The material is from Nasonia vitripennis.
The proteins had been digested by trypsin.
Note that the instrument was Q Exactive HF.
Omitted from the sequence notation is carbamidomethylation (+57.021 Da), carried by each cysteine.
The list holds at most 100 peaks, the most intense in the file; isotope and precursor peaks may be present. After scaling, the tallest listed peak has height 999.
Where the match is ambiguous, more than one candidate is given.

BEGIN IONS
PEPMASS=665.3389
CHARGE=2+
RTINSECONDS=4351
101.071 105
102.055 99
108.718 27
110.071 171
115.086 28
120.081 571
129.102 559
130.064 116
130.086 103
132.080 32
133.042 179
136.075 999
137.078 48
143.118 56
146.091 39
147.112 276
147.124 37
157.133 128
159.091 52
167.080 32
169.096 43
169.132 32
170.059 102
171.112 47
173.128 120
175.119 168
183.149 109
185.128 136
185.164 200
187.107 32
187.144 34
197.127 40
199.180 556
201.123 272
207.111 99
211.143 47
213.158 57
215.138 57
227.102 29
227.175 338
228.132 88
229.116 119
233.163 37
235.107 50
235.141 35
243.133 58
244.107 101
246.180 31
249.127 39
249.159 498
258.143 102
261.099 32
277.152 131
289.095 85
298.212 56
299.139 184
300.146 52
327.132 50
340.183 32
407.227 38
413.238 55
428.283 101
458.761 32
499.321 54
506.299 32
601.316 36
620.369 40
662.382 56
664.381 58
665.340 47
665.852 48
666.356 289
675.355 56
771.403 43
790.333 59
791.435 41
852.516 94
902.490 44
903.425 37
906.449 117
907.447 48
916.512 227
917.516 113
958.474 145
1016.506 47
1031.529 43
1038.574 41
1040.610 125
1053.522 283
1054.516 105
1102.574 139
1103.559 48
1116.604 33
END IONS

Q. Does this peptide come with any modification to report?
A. None.

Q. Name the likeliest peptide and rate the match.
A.
- YLFDEYGPVVK [firm]

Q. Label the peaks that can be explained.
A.
* 147.112 = y1
* 246.180 = y2
* 499.321 = y5
* 662.382 = y6
* 791.435 = y7
* 906.449 = y8
* 1053.522 = y9
* 277.152 = b2
* 129.102 = y1-H2O
* 130.086 = y1-NH3
* 249.159 = a2
* 665.340 = precursor^2+
* 102.055 = immonium E
* 120.081 = immonium F
* 136.075 = immonium Y
* 137.078 = immonium Y M+1
* 907.447 = y8 M+1

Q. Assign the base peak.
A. The signal at m/z 136.075 is annotated immonium Y: the immonium ion of tyrosine.

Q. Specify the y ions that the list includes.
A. y1, y2, y5, y6, y7, y8 and y9.